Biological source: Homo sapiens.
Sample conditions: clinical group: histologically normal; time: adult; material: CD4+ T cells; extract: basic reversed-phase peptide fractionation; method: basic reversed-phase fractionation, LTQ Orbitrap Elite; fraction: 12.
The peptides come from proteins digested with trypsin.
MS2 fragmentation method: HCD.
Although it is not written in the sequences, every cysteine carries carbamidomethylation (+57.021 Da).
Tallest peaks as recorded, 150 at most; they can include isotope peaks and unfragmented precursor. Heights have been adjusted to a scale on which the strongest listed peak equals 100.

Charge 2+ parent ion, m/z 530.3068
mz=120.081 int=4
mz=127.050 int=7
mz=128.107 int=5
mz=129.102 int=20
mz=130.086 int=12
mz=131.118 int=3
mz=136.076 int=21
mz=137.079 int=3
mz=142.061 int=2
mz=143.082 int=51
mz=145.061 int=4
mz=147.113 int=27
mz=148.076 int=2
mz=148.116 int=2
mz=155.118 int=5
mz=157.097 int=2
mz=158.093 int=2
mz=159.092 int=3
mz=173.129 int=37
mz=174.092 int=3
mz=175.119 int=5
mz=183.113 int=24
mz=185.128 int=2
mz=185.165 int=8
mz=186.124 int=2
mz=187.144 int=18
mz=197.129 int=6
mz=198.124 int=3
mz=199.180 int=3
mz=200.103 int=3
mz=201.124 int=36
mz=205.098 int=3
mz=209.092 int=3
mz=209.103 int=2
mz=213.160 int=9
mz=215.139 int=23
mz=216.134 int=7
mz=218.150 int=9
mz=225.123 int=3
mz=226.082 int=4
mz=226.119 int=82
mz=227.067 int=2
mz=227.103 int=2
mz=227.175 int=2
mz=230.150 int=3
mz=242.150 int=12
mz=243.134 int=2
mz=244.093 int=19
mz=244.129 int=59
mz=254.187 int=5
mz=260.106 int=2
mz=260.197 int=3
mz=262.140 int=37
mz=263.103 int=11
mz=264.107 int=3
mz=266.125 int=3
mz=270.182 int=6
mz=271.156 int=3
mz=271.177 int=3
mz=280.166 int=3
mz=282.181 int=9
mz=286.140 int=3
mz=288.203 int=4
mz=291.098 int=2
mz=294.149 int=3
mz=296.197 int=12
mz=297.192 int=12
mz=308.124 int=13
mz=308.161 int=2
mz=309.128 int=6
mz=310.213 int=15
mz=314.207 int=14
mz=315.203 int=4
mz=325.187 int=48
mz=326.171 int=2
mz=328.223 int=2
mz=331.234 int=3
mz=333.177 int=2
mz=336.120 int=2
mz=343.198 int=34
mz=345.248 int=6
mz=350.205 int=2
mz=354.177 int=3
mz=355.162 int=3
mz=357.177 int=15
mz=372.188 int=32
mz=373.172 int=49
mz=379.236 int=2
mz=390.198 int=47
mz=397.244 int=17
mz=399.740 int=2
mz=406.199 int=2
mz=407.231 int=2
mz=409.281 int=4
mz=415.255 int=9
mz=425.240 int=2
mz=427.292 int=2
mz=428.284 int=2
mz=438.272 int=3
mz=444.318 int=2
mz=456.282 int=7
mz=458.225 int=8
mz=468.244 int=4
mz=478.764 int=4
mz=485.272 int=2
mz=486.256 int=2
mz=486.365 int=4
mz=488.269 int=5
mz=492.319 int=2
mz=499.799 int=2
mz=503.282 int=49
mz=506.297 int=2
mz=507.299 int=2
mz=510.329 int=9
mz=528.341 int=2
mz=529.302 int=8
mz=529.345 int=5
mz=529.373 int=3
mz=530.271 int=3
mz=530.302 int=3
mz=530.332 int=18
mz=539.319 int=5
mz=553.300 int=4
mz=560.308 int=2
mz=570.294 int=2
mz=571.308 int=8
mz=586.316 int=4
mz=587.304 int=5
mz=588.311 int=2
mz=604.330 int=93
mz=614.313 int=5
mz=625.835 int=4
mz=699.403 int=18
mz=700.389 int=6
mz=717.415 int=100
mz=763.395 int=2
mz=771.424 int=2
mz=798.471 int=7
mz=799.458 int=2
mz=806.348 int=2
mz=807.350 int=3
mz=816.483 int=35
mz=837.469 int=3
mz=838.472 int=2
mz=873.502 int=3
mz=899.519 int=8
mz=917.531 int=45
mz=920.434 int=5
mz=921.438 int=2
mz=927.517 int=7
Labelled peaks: 147.113 (y1 +K) | 262.140 (y2 +D) | 390.198 (y3 +Q) | 503.282 (y4 +L) | 604.330 (y5 +T) | 717.415 (y6 +L) | 816.483 (y7 +V) | 917.531 (y8 +T) | 143.082 (b1 +(+43.01)-V) | 244.129 (b2 +T) | 343.198 (b3 +V) | 456.282 (b4 +L) | 798.471 (b7 +TLQ) | 129.102 (y1-H2O) | 130.086 (y1-NH3) | 372.188 (y3-H2O) | 373.172 (y3-NH3) | 485.272 (y4-H2O) | 486.256 (y4-NH3) | 586.316 (y5-H2O) | 587.304 (y5-NH3) | 699.403 (y6-H2O) | 700.389 (y6-NH3) | 350.205 (y6-H2O 2+) | 799.458 (y7-NH3) | 399.740 (y7-H2O 2+) | 899.519 (y8-H2O) | 226.119 (b2-H2O) | 325.187 (b3-H2O) | 438.272 (b4-H2O) | 539.319 (b5-H2O) | 216.134 (a2) | 315.203 (a3) | 428.284 (a4) | 530.302 (precursor 2+) | 173.129 (internal TV-CO) | 183.113 (internal TV-H2O) | 185.165 (internal VL-CO) | 187.144 (internal LT-CO) | 197.129 (internal LT-H2O) | 201.124 (internal TV) | 213.160 (internal VL) | 215.139 (internal LT) | 242.150 (internal LQ) | 244.093 (internal QD) | 296.197 (internal TVL-H2O) | 310.213 (internal LTL-H2O) | 314.207 (internal TVL) | 328.223 (internal LTL) | 357.177 (internal LQD) | 415.255 (internal TVLT) | 427.292 (internal VLTL) | 458.225 (internal TLQD) | 148.116 (y1 13C) | 588.311 (y5-NH3 13C)
Possible identities:
#1 (+43.01)-VTVLTLQDK: 0.99
Modifications: carbamylation on the N-terminus; Calculated monoisotopic mass: 1058.5972 Da; Precursor error: +1.8 ppm; Neutral mass: 1058.599 Da; Order not fixed by the main ion series: none